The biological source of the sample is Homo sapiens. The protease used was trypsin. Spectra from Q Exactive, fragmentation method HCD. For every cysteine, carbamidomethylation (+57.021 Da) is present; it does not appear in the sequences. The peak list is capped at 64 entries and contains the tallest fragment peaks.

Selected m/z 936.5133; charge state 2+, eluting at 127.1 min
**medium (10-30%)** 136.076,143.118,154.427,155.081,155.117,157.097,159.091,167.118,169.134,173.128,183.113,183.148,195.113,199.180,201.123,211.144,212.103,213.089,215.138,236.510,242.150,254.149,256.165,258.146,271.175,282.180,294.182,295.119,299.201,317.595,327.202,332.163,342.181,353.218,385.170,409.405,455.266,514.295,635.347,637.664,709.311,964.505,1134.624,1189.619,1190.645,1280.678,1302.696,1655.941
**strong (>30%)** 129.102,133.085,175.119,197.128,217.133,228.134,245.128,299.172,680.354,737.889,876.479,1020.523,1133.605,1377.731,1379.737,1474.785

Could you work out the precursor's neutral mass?
Take the m/z, subtract 1.00728, multiply what remains by 2, and you get 1871.012 Da.

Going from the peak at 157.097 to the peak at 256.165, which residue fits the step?
The gap is 99.068, which matches valine (V), residue mass 99.068.

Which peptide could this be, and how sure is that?
VGVAAPPFLGSPVPFGGFR (prob. 0.99)

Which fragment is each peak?
175.119 [y1 +R], 680.354 [y6], 876.479 [y8 +PV], 1020.523 [y10 +GS], 1133.605 [y11 +L], 1280.678 [y12 +F], 1377.731 [y13 +P], 1474.785 [y14 +P], 737.889 [y14++], 157.097 [b2 +VG], 256.165 [b3 +V], 327.202 [b4 +A], 129.102 [a2], 228.134 [internal GVA], 242.150 [internal VAA], 258.146 [internal LGS], 294.182 [internal PVP], 299.172 [internal GVAA], 342.181 [internal PPF], 455.266 [internal PPFL]

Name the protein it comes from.
Pygopus homolog 2 (PYGO2, Q9BRQ0), residues 87 to 105.

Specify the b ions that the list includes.
b2, b3 and b4.